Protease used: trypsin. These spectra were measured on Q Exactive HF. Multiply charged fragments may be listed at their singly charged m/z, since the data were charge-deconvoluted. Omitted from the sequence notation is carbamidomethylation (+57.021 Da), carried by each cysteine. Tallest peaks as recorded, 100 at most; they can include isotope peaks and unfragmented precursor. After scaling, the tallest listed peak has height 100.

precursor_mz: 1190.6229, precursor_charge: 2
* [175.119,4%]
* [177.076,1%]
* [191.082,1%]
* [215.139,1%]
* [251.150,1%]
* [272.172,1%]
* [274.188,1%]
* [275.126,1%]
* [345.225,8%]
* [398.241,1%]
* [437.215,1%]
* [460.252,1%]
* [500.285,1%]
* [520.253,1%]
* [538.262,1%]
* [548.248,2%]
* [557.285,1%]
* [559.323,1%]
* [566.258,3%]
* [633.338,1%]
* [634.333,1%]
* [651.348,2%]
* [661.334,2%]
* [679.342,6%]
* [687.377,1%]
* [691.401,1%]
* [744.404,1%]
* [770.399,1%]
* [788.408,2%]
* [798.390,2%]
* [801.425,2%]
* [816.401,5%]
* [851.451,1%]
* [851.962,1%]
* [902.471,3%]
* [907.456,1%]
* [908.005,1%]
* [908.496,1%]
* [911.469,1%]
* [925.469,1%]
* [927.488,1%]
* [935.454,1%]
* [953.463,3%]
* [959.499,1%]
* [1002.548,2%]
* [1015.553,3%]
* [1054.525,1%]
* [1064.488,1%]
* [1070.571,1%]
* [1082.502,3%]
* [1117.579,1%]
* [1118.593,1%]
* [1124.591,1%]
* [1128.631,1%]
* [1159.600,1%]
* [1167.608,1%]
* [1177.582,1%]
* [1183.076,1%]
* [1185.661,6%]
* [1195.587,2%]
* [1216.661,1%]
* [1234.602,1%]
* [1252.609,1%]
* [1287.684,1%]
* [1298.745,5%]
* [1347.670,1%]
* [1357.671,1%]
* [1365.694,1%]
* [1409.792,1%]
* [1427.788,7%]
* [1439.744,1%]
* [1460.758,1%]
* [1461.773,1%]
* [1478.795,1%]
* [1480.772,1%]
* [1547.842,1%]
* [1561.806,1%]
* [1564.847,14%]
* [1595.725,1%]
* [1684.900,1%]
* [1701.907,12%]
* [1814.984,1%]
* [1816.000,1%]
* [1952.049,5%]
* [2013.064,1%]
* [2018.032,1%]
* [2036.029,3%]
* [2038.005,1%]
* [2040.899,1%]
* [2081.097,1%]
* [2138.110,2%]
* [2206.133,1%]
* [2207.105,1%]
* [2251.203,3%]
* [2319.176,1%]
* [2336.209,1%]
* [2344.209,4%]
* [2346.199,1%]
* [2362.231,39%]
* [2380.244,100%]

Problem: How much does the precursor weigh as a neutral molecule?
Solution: Applying (m/z − 1.00728) × 2 yields 2379.231 Da.

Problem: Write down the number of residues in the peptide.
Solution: Number of residues: 23.

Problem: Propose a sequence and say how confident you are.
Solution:
1) ELGEHLHHELGLLTGGGAVDAVR | 0.99

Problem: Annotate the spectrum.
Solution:
  175.119 y(1)
  215.139 a(2)
  251.150 int. HL
  274.188 y(2)
  275.126 int. HH
  345.225 y(3)
  437.215 int. LGEH
  460.252 y(4)
  538.262 a(5)
  548.248 b(5)-H2O
  559.323 y(5)
  566.258 b(5)
  651.348 a(6)
  661.334 b(6)-H2O
  679.342 b(6)
  687.377 y(7)
  744.404 y(8)
  788.408 a(7)
  798.390 b(7)-H2O
  801.425 y(9)
  816.401 b(7)
  851.451 y(17)²⁺
  902.471 y(10)
  908.005 y(18)²⁺
  911.469 b(18)²⁺
  925.469 a(8)
  935.454 b(8)-H2O
  953.463 b(8)
  1015.553 y(11)
  1064.488 b(9)-H2O
  1082.502 b(9)
  1128.631 y(12)
  1177.582 b(10)-H2O
  1185.661 y(13)
  1195.587 b(10)
  1234.602 b(11)-H2O
  1252.609 b(11)
  1298.745 y(14)
  1365.694 b(12)
  1427.788 y(15)
  1460.758 b(13)-H2O
  1461.773 b(13)-H2O+i
  1561.806 b(14)-H2O
  1564.847 y(16)
  1701.907 y(17)
  1814.984 y(18)
  1816.000 y(18)+i
  1952.049 y(19)
  2036.029 b(20)
  2081.097 y(20)
  2138.110 y(21)
  2206.133 b(22)
  2251.203 y(22)
  2380.244 p

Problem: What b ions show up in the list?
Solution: b5, b6, b7, b8, b9, b10, b11, b12, b18, b20 and b22.

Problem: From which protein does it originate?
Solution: ornithine aminotransferase (rocD, A0ABY3Z187), residues 317 to 339.